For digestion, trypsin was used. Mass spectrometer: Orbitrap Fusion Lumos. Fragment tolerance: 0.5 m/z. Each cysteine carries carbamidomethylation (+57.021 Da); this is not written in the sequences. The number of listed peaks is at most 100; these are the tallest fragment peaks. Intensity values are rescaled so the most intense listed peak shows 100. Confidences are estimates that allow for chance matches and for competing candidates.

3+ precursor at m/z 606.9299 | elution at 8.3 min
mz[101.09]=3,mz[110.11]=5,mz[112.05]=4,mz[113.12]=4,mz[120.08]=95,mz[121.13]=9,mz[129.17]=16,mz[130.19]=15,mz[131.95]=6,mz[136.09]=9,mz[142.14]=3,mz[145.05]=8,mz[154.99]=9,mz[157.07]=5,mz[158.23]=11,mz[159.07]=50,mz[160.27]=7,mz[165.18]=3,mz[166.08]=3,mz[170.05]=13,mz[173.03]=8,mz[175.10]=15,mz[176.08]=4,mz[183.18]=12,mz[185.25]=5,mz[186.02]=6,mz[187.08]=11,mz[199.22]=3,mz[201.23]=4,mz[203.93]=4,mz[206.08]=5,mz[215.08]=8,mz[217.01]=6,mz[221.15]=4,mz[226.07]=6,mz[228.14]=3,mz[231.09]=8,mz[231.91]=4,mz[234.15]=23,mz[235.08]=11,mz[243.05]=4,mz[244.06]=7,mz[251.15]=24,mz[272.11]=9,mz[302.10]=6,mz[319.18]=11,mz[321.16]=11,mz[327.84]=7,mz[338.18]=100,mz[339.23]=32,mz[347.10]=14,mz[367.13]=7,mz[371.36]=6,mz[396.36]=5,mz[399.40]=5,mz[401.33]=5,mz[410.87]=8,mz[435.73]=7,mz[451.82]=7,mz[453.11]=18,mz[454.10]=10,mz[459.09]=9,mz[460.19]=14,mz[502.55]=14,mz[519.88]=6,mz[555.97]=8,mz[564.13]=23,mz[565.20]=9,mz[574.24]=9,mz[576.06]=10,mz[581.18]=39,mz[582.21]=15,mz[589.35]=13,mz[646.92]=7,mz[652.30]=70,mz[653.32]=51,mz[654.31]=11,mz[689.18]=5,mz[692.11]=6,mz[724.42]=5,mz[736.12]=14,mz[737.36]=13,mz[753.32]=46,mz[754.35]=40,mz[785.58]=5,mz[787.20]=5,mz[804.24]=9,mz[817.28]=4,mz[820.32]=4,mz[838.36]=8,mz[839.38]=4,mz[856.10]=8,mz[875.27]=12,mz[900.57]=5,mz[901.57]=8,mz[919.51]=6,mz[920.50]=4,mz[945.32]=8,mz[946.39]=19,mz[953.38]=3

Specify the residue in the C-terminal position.
R (arginine).

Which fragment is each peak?
y1 = 175.10; y2 = 338.18; y3 = 453.11; y4 = 581.18; y5 = 652.30; y6 = 753.32; b2 = 347.10; b4 = 574.24; b6 = 804.24; b7^2 = 460.19; y1-18 = 157.07; y2-17 = 321.16; a2 = 319.18; Imm-F = 120.08; Imm-Y = 136.09; Imm-W = 159.07; y4+i = 582.21

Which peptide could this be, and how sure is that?
WCKVDDDFTAQDYR (99%)

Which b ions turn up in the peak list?
b2, b4, b6 and b7.

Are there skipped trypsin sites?
It contains 1, located after K3.

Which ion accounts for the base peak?
At m/z 338.18 the ion is y2, which denotes the last 2 residues (YR), charge 1+.